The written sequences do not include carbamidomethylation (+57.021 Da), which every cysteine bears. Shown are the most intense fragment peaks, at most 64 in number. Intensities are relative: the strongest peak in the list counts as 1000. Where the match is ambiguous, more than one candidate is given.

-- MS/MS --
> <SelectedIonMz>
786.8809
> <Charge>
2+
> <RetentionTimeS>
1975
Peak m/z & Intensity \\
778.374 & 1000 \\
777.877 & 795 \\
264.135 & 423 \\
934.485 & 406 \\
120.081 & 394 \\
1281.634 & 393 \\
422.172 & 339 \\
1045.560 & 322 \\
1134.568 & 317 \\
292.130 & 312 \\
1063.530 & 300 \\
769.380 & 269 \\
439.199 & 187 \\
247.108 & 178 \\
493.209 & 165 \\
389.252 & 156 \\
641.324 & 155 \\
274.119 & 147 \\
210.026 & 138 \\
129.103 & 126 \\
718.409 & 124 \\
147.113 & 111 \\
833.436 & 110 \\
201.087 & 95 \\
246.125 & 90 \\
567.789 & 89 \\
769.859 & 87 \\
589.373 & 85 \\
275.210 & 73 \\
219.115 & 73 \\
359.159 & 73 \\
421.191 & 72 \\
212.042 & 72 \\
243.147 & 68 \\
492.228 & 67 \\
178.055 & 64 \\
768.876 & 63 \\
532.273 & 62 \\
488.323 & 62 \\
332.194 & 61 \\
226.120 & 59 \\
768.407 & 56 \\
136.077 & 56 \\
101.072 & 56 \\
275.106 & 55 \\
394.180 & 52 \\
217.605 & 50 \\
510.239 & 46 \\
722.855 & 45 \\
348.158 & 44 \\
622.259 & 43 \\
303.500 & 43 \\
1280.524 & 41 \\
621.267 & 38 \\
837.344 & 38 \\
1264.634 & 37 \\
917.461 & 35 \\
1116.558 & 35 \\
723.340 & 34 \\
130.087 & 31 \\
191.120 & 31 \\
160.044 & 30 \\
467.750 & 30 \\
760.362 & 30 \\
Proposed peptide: QYFAETDETVNKK - 99%
Modified residues: none
Precursor error: +0.3 ppm
Matched intensity: 80%
Bonds covered: 12 of 12
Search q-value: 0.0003
Protein: Triosephosphate isomerase (tpiA, A0ABT6TPL9)
Assignments: [(101.072, "a1"), (120.081, "imm F"), (129.103, "y1-H2O"), (130.087, "y1-NH3"), (136.077, "imm Y"), (147.113, "y1"), (191.120, "internal FA-CO"), (201.087, "internal AE"), (219.115, "internal FA"), (243.147, "internal NK"), (264.135, "a2"), (274.119, "b2-H2O"), (275.106, "b2-NH3"), (275.210, "y2"), (292.130, "b2"), (348.158, "internal FAE"), (389.252, "y3"), (421.191, "b3-H2O"), (422.172, "b3-NH3"), (439.199, "b3"), (467.750, "y8++"), (488.323, "y4"), (492.228, "b4-H2O"), (493.209, "b4-NH3"), (510.239, "b4"), (532.273, "y9++"), (567.789, "y10++"), (589.373, "y5"), (621.267, "b5-H2O"), (622.259, "b5-NH3"), (641.324, "y11++"), (718.409, "y6"), (722.855, "y12++"), (777.877, "parent-H2O++"), (778.374, "parent-NH3++"), (833.436, "y7"), (837.344, "b7-H2O"), (917.461, "y8-NH3"), (934.485, "y8"), (1063.530, "y9"), (1116.558, "y10-H2O"), (1134.568, "y10"), (1280.524, "b11-H2O"), (1281.634, "y11")]

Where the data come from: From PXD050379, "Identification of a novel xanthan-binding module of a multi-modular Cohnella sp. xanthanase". Sampled organism(s): Cohnella sp. The sample: strain: 56 VKM B-36720; genome: JAZDQE000000000; material: culture supernatant (secretome); extract: in-gel tryptic digest. enzyme=trypsin. Acquired on Q Exactive HF with HCD.